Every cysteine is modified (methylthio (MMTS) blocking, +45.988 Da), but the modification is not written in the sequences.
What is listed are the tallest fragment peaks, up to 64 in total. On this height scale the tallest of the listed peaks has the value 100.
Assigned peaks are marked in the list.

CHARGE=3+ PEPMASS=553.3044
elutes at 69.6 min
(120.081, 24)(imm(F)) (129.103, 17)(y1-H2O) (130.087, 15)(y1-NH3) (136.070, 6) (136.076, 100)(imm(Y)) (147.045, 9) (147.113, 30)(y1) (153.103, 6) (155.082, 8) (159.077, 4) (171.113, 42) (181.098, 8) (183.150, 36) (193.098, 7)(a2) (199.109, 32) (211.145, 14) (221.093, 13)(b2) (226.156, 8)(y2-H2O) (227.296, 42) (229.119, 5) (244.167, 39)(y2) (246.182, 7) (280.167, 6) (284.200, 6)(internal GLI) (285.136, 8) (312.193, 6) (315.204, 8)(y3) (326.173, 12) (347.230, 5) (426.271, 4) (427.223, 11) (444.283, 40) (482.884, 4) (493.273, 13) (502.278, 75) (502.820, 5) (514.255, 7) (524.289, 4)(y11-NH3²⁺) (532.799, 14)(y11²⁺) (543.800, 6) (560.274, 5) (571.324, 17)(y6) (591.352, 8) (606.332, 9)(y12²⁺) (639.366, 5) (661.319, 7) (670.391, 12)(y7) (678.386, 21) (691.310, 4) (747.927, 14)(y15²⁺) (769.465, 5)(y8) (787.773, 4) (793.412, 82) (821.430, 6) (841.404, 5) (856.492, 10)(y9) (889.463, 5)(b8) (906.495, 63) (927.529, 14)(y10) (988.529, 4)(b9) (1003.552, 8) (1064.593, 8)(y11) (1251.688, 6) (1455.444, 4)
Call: YGLIFHASVVGQAAPK, 0.99
Modified residues: none
Molecular formula: C78H120N20O20
Error: -4.5 ppm
Bond coverage: 12 of 15
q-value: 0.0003
Order taken from the database: G11-A13

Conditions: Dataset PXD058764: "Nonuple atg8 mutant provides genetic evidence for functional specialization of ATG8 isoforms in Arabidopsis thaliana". Sample species: Arabidopsis thaliana. Proteins were subjected to digestion with trypsin. Spectra from Orbitrap Exploris 480, fragmentation method HCD.